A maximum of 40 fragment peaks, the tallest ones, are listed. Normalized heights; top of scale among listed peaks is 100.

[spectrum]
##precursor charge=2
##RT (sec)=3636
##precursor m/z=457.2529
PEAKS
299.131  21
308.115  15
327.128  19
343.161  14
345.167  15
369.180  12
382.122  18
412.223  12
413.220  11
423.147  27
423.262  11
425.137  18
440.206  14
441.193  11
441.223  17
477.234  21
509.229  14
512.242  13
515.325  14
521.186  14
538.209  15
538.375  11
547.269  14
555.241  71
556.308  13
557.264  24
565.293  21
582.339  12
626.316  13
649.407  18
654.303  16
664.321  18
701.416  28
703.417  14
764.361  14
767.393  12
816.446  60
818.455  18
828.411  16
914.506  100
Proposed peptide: PDNIDVLK - very high
Theoretical neutral mass: 912.4916 Da | Precursor error: -0.4 ppm | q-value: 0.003
Annotation: a3 at 299.131, b3 at 327.128, int(DNI) at 343.161, b4 at 440.206, b5-NH3 at 538.209, b5 at 555.241, a6 at 626.316, b6 at 654.303, y6 at 701.416, b7 at 767.393, y7 at 816.446

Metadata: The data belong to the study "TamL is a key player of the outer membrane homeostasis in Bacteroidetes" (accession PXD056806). The specimen is from Flavobacterium johnsoniae. The sample: medium: CYE medium. The proteins were cleaved with trypsin. The peptides were measured on timsTOF Pro.